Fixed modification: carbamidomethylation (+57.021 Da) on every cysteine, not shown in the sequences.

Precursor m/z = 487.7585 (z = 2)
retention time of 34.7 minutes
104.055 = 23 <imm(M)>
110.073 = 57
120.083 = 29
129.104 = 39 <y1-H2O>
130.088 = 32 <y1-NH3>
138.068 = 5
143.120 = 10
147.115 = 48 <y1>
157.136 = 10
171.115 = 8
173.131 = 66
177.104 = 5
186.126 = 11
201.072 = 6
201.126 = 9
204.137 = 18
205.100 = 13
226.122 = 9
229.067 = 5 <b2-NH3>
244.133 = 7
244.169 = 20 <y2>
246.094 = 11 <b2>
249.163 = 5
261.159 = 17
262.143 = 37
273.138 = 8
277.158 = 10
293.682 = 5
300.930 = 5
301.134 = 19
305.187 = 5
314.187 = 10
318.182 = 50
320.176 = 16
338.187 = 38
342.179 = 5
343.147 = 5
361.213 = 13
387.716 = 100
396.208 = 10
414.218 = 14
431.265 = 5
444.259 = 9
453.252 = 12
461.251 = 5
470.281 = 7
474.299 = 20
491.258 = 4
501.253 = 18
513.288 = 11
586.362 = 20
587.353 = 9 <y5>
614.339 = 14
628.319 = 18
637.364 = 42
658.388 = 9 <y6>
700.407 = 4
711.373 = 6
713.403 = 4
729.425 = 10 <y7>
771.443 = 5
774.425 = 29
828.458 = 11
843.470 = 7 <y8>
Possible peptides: {"MNAATELPK": 0.99}
Modifications: none
Calculated monoisotopic mass: 973.4903 Da
Explained intensity: 19%
Bonds covered: 6 of 8
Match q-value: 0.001

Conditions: Sample details: material: bacterial cells; medium: meat simulation medium; time: exponential growth phase. The digestion used trypsin. Setup: Q Exactive HF-X, HCD.